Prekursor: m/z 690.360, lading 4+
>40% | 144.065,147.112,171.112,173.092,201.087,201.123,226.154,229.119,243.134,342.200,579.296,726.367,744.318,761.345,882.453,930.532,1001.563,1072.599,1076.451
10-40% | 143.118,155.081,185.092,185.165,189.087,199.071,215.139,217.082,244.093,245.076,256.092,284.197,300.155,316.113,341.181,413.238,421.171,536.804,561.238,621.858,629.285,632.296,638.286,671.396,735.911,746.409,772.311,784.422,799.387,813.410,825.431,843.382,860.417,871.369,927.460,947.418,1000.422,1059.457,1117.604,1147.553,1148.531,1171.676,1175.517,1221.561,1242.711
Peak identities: 147.112 [y1] | 173.092 [a2] | 201.087 [b2] | 300.155 [int(EVA)] | 316.113 [b3] | 341.181 [int(DPK)] | 342.200 [int(EVI)] | 413.238 [int(IEVA)] | 536.804 [y10 2+] | 621.858 [y12 2+] | 638.286 [b6-NH3] | 671.396 [y13 2+] | 735.911 [y14 2+] | 761.345 [int(PKNYEE)] | 930.532 [y8] | 947.418 [b8] | 1001.563 [y9] | 1072.599 [y10] | 1076.451 [b9] | 1171.676 [y11] | 1175.517 [b10] | 1242.711 [y12]
Sequence: AEDPKNYEEVIEVAVAAGKNEELIK 99%
Modified residues: none
Chemical formula: C121H196N30O43
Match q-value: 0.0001
Protein: Clathrin heavy chain (MMYC01_202947, A0A175WAT4)
Location: 1139-1163
Protein's organism: Madurella mycetomatis
Residues whose order the peaks leave open: A1-E2, P4-E8, G18-I24

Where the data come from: Sample: Madurella mycetomatis. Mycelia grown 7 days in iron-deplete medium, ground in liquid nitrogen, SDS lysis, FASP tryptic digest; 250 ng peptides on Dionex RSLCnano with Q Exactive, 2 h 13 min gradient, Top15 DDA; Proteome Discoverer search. Conditions of this sample: strain: MM55; material: mycelia; treatment: iron limitation; time: 7 days; medium: iron-deplete yeast nitrogen base with glucose and glutamine, pH 6.5; extract: SDS lysate, FASP tryptic digest. Protein cleavage by trypsin. The instrument in this experiment was Q Exactive; ions were fragmented by HCD.